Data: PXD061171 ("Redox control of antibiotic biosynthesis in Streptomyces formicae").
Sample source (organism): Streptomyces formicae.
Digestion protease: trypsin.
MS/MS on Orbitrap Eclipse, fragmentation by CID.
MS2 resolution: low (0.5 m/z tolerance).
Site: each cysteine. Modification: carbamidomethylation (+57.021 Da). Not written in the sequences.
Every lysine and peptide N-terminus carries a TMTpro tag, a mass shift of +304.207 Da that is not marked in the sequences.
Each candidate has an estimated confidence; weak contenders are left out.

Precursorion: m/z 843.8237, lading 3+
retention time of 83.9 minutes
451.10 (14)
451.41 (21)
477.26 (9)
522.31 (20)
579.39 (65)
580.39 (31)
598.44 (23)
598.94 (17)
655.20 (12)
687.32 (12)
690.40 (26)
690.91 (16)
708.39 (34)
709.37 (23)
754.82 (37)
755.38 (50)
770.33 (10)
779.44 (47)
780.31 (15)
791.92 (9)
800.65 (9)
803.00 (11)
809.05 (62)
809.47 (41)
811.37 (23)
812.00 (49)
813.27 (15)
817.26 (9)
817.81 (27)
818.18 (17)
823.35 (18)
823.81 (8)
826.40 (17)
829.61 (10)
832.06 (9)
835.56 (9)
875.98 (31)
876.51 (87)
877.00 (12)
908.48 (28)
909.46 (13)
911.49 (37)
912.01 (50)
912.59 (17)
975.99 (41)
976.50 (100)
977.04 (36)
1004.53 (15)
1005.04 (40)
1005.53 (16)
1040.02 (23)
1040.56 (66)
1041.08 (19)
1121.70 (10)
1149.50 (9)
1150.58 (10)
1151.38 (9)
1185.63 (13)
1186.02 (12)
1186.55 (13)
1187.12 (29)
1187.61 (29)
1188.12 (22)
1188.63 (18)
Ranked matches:
1. KLETDLAELEAEGAK (confidence 99%)
PTMs: only the fixed ones | Monoisotopic mass: 2528.4519 Da | Bonds covered: 9 of 14 | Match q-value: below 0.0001 | From protein: DNA-directed RNA polymerase subunit beta' (rpoC, A0A291QEE4)
Marked peaks:
451.10 (14) "n/a"
451.41 (21) "y1"
477.26 (9) "n/a"
522.31 (20) "y2"
579.39 (65) "y3"
580.39 (31) "y3 isotope"
598.44 (23) "b5++"
598.94 (17) "n/a"
655.20 (12) "n/a"
687.32 (12) "n/a"
690.40 (26) "b7++ or y4-H2O"
690.91 (16) "n/a"
708.39 (34) "y4"
709.37 (23) "n/a"
754.82 (37) "n/a"
755.38 (50) "b8++"
770.33 (10) "n/a"
779.44 (47) "y5"
780.31 (15) "y5 isotope"
791.92 (9) "n/a"
800.65 (9) "n/a"
803.00 (11) "n/a"
809.05 (62) "n/a"
809.47 (41) "n/a"
811.37 (23) "b9++"
812.00 (49) "n/a"
813.27 (15) "n/a"
817.26 (9) "n/a"
817.81 (27) "n/a"
818.18 (17) "n/a"
823.35 (18) "n/a"
823.81 (8) "n/a"
826.40 (17) "n/a"
829.61 (10) "n/a"
832.06 (9) "n/a"
835.56 (9) "n/a"
875.98 (31) "b10++"
876.51 (87) "n/a"
877.00 (12) "n/a"
908.48 (28) "y6"
909.46 (13) "y6 isotope"
911.49 (37) "n/a"
912.01 (50) "b11++"
912.59 (17) "n/a"
975.99 (41) "n/a"
976.50 (100) "b12++"
977.04 (36) "n/a"
1004.53 (15) "n/a"
1005.04 (40) "b13++"
1005.53 (16) "n/a"
1040.02 (23) "n/a"
1040.56 (66) "b14++"
1041.08 (19) "n/a"
1121.70 (10) "n/a"
1149.50 (9) "n/a"
1150.58 (10) "y8"
1151.38 (9) "y8 isotope"
1185.63 (13) "n/a"
1186.02 (12) "n/a"
1186.55 (13) "n/a"
1187.12 (29) "n/a"
1187.61 (29) "n/a"
1188.12 (22) "n/a"
1188.63 (18) "n/a"